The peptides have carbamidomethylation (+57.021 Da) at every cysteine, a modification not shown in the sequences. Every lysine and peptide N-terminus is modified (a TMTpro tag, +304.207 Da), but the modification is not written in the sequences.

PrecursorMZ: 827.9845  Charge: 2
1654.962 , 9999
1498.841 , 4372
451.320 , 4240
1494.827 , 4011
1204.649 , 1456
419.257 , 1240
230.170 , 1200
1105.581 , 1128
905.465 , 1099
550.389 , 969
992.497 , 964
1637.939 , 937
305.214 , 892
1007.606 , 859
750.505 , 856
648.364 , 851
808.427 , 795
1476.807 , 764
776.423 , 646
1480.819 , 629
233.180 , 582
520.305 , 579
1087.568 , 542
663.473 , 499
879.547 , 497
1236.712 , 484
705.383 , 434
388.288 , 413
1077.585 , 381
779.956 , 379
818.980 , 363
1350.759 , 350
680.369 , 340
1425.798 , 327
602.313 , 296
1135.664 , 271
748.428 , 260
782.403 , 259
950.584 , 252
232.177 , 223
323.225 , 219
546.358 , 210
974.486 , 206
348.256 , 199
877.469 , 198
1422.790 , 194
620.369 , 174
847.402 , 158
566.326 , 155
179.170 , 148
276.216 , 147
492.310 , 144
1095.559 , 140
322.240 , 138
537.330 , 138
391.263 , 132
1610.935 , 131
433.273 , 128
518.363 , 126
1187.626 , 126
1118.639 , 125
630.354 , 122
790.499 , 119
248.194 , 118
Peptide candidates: {"NTQGAESLVK": "99%"}
Formula: C59[13C]14H125N15[15N]4O23; Calculated mass: 1653.9547 Da; Precursor error: -0.1 ppm; Matched intensity: 63%; From protein: Microtubule-actin cross-linking factor 1 isoform X1 (MACF1, A0A9F2QZF6); Location: 1040-1049; Neutral mass: 1653.954 Da
Explained peaks:
1654.962 , 9999 "prec"
1498.841 , 4372 "unknown"
451.320 , 4240 "y1"
1494.827 , 4011 "unknown"
1204.649 , 1456 "b9"
419.257 , 1240 "b1"
230.170 , 1200 "unknown"
1105.581 , 1128 "b8"
905.465 , 1099 "b6"
550.389 , 969 "y2"
992.497 , 964 "b7"
1637.939 , 937 "unknown"
305.214 , 892 "whole tag"
1007.606 , 859 "y7"
750.505 , 856 "y4"
648.364 , 851 "b3"
808.427 , 795 "unknown"
1476.807 , 764 "unknown"
776.423 , 646 "b5"
1480.819 , 629 "unknown"
233.180 , 582 "unknown"
520.305 , 579 "b2"
1087.568 , 542 "b8-18"
663.473 , 499 "y3"
879.547 , 497 "y5"
1236.712 , 484 "y9"
705.383 , 434 "b4"
388.288 , 413 "unknown"
1077.585 , 381 "a8"
779.956 , 379 "unknown"
818.980 , 363 "prec-18^2"
1350.759 , 350 "unknown"
680.369 , 340 "unknown"
1425.798 , 327 "unknown"
602.313 , 296 "unknown"
1135.664 , 271 "y8"
748.428 , 260 "a5"
782.403 , 259 "unknown"
950.584 , 252 "y6"
232.177 , 223 "unknown"
323.225 , 219 "unknown"
546.358 , 210 "unknown"
974.486 , 206 "b7-18"
348.256 , 199 "unknown"
877.469 , 198 "a6"
1422.790 , 194 "unknown"
620.369 , 174 "a3"
847.402 , 158 "unknown"
566.326 , 155 "unknown"
179.170 , 148 "unknown"
276.216 , 147 "unknown"
492.310 , 144 "a2"
1095.559 , 140 "unknown"
322.240 , 138 "unknown"
537.330 , 138 "unknown"
391.263 , 132 "a1"
1610.935 , 131 "unknown"
433.273 , 128 "unknown"
518.363 , 126 "unknown"
1187.626 , 126 "b9-17"
1118.639 , 125 "y8-17"
630.354 , 122 "b3-18"
790.499 , 119 "unknown"
248.194 , 118 "unknown"

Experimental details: Organism of origin: Python bivittatus. Conditions of this sample: material: heart ventricle tissue; mixed: pooled feeding timepoints (TMT multiplex). Protein cleavage by trypsin. Analysis was carried out on Q Exactive HF-X. Multiply charged fragments may be listed at their singly charged m/z, since the data were charge-deconvoluted.